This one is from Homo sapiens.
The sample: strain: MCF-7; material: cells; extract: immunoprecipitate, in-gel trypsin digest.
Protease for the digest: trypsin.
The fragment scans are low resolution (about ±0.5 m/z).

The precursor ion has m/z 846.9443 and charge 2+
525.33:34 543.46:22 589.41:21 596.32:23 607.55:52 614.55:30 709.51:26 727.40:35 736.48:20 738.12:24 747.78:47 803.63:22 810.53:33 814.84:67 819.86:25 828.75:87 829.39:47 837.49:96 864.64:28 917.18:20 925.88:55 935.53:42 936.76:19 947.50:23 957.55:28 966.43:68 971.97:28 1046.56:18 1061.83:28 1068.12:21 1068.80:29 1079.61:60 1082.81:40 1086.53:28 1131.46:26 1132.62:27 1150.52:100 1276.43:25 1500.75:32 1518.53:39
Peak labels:
607.55  y4
736.48  y5 +E
837.49  y6 +T
966.43  y7 +E
1079.61  y8 +L
1150.52  y9 +A
803.63  y13^2+
543.46  b5
614.55  b6 +A
727.40  b7 +L
957.55  b9 +ET
1086.53  b10 +E
1276.43  b11 +W[Trp->Kynurenin]
1518.53  b13 +EL
589.41  y4-18
1132.62  y9-18
738.12  y12-18^2+
525.33  b5-18
596.32  b6-18
709.51  b7-18
1500.75  b13-18
Possible sequences:
1. SLQTLALETEW[Trp->Kynurenin]ELR 0.90
Mods: oxidation to kynurenine on W11
Chemical formula: C74H121N19O26
Monoisotopic mass: 1691.8730 Da
Error: +0.6 ppm
Bonds covered: 9 of 13
Organism: Homo sapiens
Observed mass: 1691.874 Da